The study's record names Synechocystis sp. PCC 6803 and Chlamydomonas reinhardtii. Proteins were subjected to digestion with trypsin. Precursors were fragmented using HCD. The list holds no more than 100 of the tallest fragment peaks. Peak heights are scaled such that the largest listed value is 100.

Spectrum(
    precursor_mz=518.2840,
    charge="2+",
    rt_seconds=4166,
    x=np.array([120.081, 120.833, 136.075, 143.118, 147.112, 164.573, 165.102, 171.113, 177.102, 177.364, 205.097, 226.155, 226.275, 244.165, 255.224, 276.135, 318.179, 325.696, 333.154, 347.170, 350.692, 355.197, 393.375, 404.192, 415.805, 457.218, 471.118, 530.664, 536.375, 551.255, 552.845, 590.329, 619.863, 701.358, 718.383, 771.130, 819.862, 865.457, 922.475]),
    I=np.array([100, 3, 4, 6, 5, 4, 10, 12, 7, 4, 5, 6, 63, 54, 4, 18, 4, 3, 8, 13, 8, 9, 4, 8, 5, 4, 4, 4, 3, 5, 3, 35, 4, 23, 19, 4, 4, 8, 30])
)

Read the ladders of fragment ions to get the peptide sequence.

With m/z 518.2840 and charge 2+, the precursor has a neutral mass of 1034.553 Da.

Beginning at water plus a proton (19.018), read the y ions from the C-terminus:
y1 147.112: +128.094 = K
y2 244.165: +97.053 = P
y? 590.329: +346.164 = a gap of unknown composition
y? 718.383: +128.054 = Q
y? 865.457: +147.074 = F
y? 922.475: +57.018 = G
Delta mass, final y ion to intact peptide (MH+): 113.09 = L/I

We read the b series from the N-terminus, starting from a proton (1.007):
b2 171.113: +170.106 = a gap that may be A + V, or G + L/I (this step gives no order)
b3 318.179: +147.066 = F

These steps get as far as LGFQ<346.164>PK, leaving the gaps open. Read L as L or I.

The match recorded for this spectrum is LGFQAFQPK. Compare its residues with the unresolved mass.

Gap 346.164 -> AFQ (346.164)
Calculated mass 1034.555 Da; observed 1034.553 Da.

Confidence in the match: high, 99%
Assigned peaks: 120.081 [imm(F)], 143.118 [a2], 147.112 [y1], 171.113 [b2], 177.102 [GF-CO internal], 205.097 [GF internal], 226.155 [y2-H2O], 244.165 [y2], 276.135 [FQ internal], 318.179 [b3], 333.154 [GFQ internal], 347.170 [FQA internal], 355.197 [y3-NH3], 404.192 [GFQA internal], 590.329 [y5], 701.358 [y6-NH3], 718.383 [y6], 865.457 [y7], 922.475 [y8]